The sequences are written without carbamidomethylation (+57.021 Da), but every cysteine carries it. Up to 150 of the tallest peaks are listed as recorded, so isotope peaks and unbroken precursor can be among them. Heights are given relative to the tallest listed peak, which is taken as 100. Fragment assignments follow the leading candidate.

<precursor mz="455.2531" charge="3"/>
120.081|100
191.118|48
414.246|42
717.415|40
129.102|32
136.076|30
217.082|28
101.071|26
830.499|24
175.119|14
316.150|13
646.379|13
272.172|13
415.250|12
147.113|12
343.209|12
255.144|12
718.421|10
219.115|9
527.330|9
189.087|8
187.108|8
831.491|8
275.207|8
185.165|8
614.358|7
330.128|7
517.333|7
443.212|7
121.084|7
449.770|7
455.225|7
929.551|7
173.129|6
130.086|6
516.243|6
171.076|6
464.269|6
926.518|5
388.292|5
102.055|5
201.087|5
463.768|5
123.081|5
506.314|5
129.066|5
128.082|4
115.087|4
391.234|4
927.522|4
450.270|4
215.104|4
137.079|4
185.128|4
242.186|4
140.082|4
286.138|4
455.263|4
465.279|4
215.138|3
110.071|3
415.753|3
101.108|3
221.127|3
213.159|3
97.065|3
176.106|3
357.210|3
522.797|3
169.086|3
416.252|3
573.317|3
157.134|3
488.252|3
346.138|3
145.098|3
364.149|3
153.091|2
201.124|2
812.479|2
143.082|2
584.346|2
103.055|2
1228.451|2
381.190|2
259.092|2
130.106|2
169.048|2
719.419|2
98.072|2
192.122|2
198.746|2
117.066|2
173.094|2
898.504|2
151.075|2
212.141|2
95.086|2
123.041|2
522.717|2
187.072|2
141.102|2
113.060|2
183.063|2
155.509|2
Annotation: 147.113 (y1), 275.207 (y2), 388.292 (y3), 517.333 (y4), 646.379 (y5), 717.415 (y6), 830.499 (y7), 929.551 (y8), 465.279 (y8^2), 522.797 (y9^2), 573.317 (y10^2), 219.115 (b2), 129.102 (y1-H2O), 130.086 (y1-NH3), 812.479 (y7-H2O), 516.243 (b5-H2O), 191.118 (a2), 316.150 (int. TDV), 330.128 (int. AEE), 346.138 (int. FTD-H2O), 364.149 (int. FTD), 443.212 (int. IAEE), 101.108 (Imm-K), 102.055 (Imm-E), 120.081 (Imm-F), 121.084 (Imm-F isotope), 130.106 (y1-H2O isotope), 192.122 (a2 isotope), 718.421 (y6 isotope), 719.419 (y6 2nd isotope)
Proposed sequence: AFTDVIAEELKK (secure)
Calculated mass: 1362.7395 Da; Bond coverage: 10 of 11; Organism: Anaerostipes caccae; Measured neutral mass: 1362.737 Da; Residues the ladder does not order: A1-F2

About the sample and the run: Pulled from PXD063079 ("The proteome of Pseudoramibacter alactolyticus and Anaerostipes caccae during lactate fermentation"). Species in the dataset: Anaerostipes caccae and Pseudoramibacter alactolyticus. Experimental condition: material: cells; time: mid-exponential phase. Proteins were digested with trypsin. Acquisition: HCD on Q Exactive.